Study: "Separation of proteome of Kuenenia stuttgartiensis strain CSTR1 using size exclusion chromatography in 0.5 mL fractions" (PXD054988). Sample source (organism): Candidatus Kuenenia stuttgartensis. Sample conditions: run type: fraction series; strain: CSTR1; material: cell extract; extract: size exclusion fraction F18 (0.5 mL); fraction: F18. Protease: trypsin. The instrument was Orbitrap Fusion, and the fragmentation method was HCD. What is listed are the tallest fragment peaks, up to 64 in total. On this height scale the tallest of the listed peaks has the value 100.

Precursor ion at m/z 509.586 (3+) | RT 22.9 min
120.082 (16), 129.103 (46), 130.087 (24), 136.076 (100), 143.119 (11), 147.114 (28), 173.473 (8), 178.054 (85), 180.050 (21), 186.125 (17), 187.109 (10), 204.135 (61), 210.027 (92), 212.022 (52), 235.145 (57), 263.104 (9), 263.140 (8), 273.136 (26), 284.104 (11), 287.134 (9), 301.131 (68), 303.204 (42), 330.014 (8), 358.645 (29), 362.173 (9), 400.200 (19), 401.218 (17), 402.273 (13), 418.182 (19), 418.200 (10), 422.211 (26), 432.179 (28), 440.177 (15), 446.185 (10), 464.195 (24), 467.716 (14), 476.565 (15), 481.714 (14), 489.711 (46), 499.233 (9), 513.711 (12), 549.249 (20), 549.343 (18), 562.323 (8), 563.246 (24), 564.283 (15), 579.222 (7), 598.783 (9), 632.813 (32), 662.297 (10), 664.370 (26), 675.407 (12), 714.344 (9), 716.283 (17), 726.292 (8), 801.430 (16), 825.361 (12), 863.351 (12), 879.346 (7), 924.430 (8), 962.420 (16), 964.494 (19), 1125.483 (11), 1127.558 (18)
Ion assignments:
136.076  immonium Y
301.131  YH internal
204.135  y2
235.145  a2
129.103  y1-H2O
489.711  b7++
303.204  y3
632.813  y10++
147.114  y1
664.370  y6
273.136  YH-CO internal
422.211  y10+++
563.246  b8++
464.195  YHY internal
130.087  y1-NH3
964.494  y8
400.200  b3
549.343  y5
1127.558  y9
401.218  y7++
186.125  y2-H2O
801.430  y7
120.082  immonium F
564.283  y9++
476.565  y11+++
402.273  y4
1125.483  b8
187.109  y2-NH3
263.104  DF internal
362.173  DFV internal
499.233  HDFV internal
714.344  y11++
263.140  b2
579.222  YYHD internal
Candidate sequences: {"VYHYYHDFVVGK": "99%"}
Chemical formula: C75H99N17O18 | Monoisotopic mass: 1525.7354 Da | Bonds covered: 11 of 11 | Source protein: Phosphoenolpyruvate carboxylase (ppcA, Q1PXR4) | Protein's organism: Kuenenia stuttgartiensis | Neutral mass: 1525.736 Da